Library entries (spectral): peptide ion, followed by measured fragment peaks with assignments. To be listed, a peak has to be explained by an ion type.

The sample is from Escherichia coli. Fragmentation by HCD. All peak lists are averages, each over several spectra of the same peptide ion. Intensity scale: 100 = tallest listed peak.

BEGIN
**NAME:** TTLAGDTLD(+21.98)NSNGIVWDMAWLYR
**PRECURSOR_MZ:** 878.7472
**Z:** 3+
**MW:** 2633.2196
Peak m/z|intensity|ion
185.093|43.58|b2-H2O
185.130|8.67|int(LA)
187.145|10.20|int(TL-CO)
197.129|15.17|int(TL-H2O)
203.104|35.40|b2
215.141|23.96|int(TL)
298.177|47.41|b3-H2O
302.113|7.88|int(WD)
316.187|14.15|b3
338.184|24.12|y2
401.182|9.37|int(VWD)
451.268|18.68|y3
562.259|8.40|y8-NH3²⁺
637.351|33.28|y4
708.391|29.61|y5
839.429|65.72|y6
954.454|71.97|y7
987.974|9.83|y16²⁺
1038.494|30.81|y17²⁺
1096.008|13.83|y18²⁺
1124.519|69.14|y19²⁺
1140.536|100.00|y8
1151.535|14.92|y20-NH3²⁺
1160.041|60.84|y20²⁺
1216.574|28.66|y21²⁺
1239.614|78.96|y9
1282.558|36.89|b13
1367.647|17.15|a14
1395.647|20.54|b14
END
Match confidence: confident

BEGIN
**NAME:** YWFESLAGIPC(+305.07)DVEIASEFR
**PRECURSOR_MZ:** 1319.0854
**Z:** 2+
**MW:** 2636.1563
Peak m/z|intensity|ion
322.152|5.75|a2
322.191|5.22|y2
334.155|2.60|int(WF)
350.151|16.91|b2
463.195|5.54|int(WFE)
497.219|5.31|b3
538.265|4.43|y4
609.300|8.44|y5
626.255|5.38|b4
695.288|2.52|b5-H2O
713.296|3.21|b5
722.386|6.93|y6
798.387|2.35|a6
808.369|4.39|b6-H2O
826.379|3.70|b6
851.428|5.49|y7
879.409|2.71|b7-H2O
897.414|3.86|b7
936.426|6.17|b8-H2O
950.498|12.04|y8
954.435|8.13|b8
1049.504|2.67|b9-H2O
1065.525|3.89|y9
1067.523|3.93|b9
1552.643|7.54|y11-H2O
1570.655|100.00|y11
1683.743|9.61|y12
1722.751|2.43|y13-H2O
1740.765|31.71|y13
1811.803|21.75|y14
1812.780|13.20|y14 isotope
1924.883|5.14|y15
2011.922|5.73|y16
END
Match confidence: confident

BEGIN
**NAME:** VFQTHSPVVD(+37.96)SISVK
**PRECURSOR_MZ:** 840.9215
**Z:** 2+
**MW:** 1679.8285
Peak m/z|intensity|ion
129.103|17.35|y1-H2O
130.088|8.98|y1-NH3
147.114|18.00|y1
333.216|13.63|y3
533.333|12.64|y5
574.761|39.84|b10²⁺
609.274|9.56|b11-H2O²⁺
618.271|13.46|b11²⁺
674.821|8.60|b12²⁺
686.306|11.17|y6
700.339|16.61|b6
709.330|42.55|b13-H2O²⁺
718.338|17.05|b13²⁺
718.837|17.76|b13²⁺ isotope
758.867|15.82|b14-H2O²⁺
767.872|27.35|b14²⁺
831.919|86.67|prec-H2O²⁺
832.419|100.00|prec-NH3²⁺
995.536|7.43|b9
END
Match confidence: confident